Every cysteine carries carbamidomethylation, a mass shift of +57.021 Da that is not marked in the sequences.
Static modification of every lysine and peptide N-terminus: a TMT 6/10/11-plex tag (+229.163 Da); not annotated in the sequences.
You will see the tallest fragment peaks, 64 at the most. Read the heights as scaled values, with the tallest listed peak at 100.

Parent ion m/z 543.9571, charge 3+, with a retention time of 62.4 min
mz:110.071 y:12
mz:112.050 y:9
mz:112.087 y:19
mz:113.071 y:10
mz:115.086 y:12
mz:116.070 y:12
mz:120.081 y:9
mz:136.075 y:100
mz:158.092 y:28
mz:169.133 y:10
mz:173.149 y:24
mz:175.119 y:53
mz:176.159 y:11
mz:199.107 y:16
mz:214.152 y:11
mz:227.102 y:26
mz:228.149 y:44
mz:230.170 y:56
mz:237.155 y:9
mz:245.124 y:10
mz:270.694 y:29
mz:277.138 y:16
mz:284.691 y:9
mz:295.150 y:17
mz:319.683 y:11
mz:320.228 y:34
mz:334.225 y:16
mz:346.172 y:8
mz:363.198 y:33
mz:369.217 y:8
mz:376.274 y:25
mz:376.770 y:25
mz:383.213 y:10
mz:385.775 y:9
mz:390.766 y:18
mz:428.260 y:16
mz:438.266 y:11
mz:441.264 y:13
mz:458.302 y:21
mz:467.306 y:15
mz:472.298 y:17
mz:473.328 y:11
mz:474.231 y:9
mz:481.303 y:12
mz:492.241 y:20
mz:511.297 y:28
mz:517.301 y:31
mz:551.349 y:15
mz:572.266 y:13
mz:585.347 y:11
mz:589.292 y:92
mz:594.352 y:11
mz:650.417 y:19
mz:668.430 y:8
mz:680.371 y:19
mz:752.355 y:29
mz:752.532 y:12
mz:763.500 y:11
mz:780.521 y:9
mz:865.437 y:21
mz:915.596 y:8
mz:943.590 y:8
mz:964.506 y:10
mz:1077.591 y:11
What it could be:
#1 S(ph)RLVLYPETSR (prob. 0.99)
Modifications: phosphorylation on S1
Molecular formula: C66[13C]4H118N18[15N]O23P
Mass error: +0.3 ppm
Explained intensity: 60%
Backbone bonds with an ion: 8 of 10
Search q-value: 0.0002
Protein: Torsin-4A (TOR4A, Q9NXH8)
Protein positions: 97-107
Measured neutral mass: 1628.849 Da
Explained peaks:
ion	m/z
imm R-NH3	112.087
imm Y	136.075
y1-NH3	158.092
y1	175.119
internal PE-CO	199.107
internal PE	227.102
b2-H3PO4²⁺	228.149
intact tag	230.170
y2-NH3	245.124
b2²⁺	277.138
b3-H3PO4²⁺	284.691
y5²⁺	295.150
b4-H3PO4²⁺	334.225
y3-NH3	346.172
y3	363.198
b4²⁺	383.213
b5-H3PO4²⁺	390.766
b6-H3PO4²⁺	472.298
y4-H2O	474.231
y4	492.241
p-H3PO4³⁺	511.297
y5-NH3	572.266
b8-H3PO4²⁺	585.347
y5	589.292
y6	752.355
b5-H3PO4	780.521
y7	865.437
b6-H3PO4	943.590
y8	964.506
y9	1077.591

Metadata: Material from Homo sapiens was analysed. The digestion used trypsin. Measured on Q Exactive.